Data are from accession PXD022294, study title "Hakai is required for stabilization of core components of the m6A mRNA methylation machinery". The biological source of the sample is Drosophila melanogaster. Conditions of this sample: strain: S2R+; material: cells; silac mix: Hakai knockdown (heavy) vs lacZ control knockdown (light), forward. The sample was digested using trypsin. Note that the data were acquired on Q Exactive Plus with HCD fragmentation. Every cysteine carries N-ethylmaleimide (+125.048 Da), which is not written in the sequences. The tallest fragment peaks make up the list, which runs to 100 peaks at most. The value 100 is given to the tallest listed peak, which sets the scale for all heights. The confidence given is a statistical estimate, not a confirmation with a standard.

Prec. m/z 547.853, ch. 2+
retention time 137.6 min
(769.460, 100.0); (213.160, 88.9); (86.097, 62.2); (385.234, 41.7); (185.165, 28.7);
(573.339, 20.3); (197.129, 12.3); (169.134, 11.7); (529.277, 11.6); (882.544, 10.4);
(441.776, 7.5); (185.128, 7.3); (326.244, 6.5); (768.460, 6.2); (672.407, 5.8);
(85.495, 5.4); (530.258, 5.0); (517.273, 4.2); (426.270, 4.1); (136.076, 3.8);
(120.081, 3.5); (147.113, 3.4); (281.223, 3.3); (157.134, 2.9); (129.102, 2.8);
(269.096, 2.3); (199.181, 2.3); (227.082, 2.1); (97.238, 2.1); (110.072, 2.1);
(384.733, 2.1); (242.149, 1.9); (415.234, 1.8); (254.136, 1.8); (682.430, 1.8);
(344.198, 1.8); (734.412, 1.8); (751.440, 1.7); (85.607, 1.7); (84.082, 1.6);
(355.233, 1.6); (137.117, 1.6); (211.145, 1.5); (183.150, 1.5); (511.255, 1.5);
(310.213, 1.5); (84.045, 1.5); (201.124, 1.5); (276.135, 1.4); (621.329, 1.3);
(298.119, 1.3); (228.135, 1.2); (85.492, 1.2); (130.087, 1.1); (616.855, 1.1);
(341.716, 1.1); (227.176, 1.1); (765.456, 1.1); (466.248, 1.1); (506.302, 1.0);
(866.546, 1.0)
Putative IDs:
  VLIPVFALGR[Label:13C(6)15N(4)]: near certain, 99%
PTMs: a heavy SILAC label on R10
Formula: C47[13C]6H89N9[15N]4O11
Matched intensity: 83%
Cleavages seen: 8 of 9
Source protein: Integrator complex subunit 11 (IntS11, Q9VAH9)
Protein positions: 235-244
Measured neutral mass: 1093.691 Da
Residues whose order the peaks leave open: V1-L2
Ion assignments: L/I immonium (86.097) | F immonium (120.081) | PV-CO internal (169.134) | IP-CO internal (183.150) | y(1) (185.128) | a(2) (185.165) | PV internal (197.129) | LI-CO internal (199.181) | IP internal (211.145) | b(2) (213.160) | LI internal (227.176) | y(2) (242.149) | IPV internal (310.213) | b(3) (326.244) | PVF internal (344.198) | y(3) (355.233) | y(7)^2 (385.234) | PVFA internal (415.234) | y(4) (426.270) | y(8)^2 (441.776) | y(5) (573.339) | y(6) (672.407) | y(7) (769.460) | y(8) (882.544)